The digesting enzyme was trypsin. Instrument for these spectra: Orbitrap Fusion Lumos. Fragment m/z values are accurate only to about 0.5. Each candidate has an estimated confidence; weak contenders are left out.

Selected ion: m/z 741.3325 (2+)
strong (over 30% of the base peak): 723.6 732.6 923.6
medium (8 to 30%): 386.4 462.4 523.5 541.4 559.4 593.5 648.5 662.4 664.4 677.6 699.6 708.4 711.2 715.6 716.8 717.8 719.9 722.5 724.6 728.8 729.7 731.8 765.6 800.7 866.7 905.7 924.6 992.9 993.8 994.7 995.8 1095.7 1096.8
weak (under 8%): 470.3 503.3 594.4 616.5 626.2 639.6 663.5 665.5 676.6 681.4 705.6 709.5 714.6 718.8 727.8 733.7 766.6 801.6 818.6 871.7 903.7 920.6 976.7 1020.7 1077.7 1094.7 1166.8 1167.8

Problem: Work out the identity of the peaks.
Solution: 462.4 = y4, 541.4 = b6-H2O, 559.4 = b6, 593.5 = y5, 594.4 = y5 isotope, 616.5 = b7, 648.5 = y13^2, 664.4 = y6, 665.5 = y6 isotope, 699.6 = b8-H2O, 732.6 = parent-H2O^2, 765.6 = y7, 766.6 = y7 isotope, 800.7 = b9-H2O, 818.6 = b9, 866.7 = y8, 871.7 = b10-H2O, 923.6 = y9, 924.6 = y9 isotope, 976.7 = y10-H2O, 994.7 = y10, 995.8 = y10 isotope, 1020.7 = b11, 1077.7 = y11-H2O, 1095.7 = y11, 1096.8 = y11 isotope, 1166.8 = y12, 1167.8 = y12 isotope

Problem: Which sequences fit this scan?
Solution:
- SVEATAGTTAMDGDR | very high, 99%